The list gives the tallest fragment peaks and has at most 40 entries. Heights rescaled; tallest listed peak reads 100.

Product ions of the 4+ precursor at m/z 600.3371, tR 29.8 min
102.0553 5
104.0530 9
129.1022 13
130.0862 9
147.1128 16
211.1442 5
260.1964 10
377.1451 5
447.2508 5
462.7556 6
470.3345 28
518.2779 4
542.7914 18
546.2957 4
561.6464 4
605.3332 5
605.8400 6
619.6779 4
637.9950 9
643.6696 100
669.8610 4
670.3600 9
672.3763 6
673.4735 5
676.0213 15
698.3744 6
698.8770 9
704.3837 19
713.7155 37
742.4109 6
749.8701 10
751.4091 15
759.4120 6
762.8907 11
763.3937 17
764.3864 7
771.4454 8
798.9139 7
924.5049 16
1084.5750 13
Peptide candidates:
* RSWTRPLASAGRPVFMDPLIK [90%]
Molecular formula: C109H176N32O27S
Calculated mass: 2397.3103 Da
Mass error: +3.7 ppm
Explained intensity: 58%
Cleavages seen: 9 of 20
Source protein: Dihydrolipoamide acetyltransferase component of pyruvate dehydrogenase complex (Amuc_0885, B2UQI3)
Location: 224-244
What each peak is:
102.0553 5 ?
104.0530 9 imm M
129.1022 13 y1-H2O
130.0862 9 y1-NH3
147.1128 16 y1
211.1442 5 internal-PL
260.1964 10 y2
377.1451 5 ?
447.2508 5 b12+++
462.7556 6 ?
470.3345 28 y4
518.2779 4 ?
542.7914 18 ?
546.2957 4 ?
561.6464 4 b15+++
605.3332 5 b16+++
605.8400 6 ?
619.6779 4 ?
637.9950 9 ?
643.6696 100 b17+++
669.8610 4 ?
670.3600 9 ?
672.3763 6 y12++
673.4735 5 ?
676.0213 15 b18+++
698.3744 6 ?
698.8770 9 ?
704.3837 19 ?
713.7155 37 b19+++
742.4109 6 y14-H2O++
749.8701 10 ?
751.4091 15 y14++
759.4120 6 ?
762.8907 11 ?
763.3937 17 ?
764.3864 7 ?
771.4454 8 ?
798.9139 7 ?
924.5049 16 ?
1084.5750 13 ?

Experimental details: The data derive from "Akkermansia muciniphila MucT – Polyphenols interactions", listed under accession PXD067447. Species of origin: Akkermansia muciniphila ATCC BAA-835. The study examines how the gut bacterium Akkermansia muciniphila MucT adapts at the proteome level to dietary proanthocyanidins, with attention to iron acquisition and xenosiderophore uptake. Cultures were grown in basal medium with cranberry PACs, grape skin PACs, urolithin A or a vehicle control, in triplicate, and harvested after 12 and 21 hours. The sample: strain: MucT (ATCC BAA-835); material: cells; medium: basal medium; treatment: vehicle control; time: 12 h. Proteolytic enzyme: trypsin. These are HCD spectra acquired on Orbitrap Exploris 480.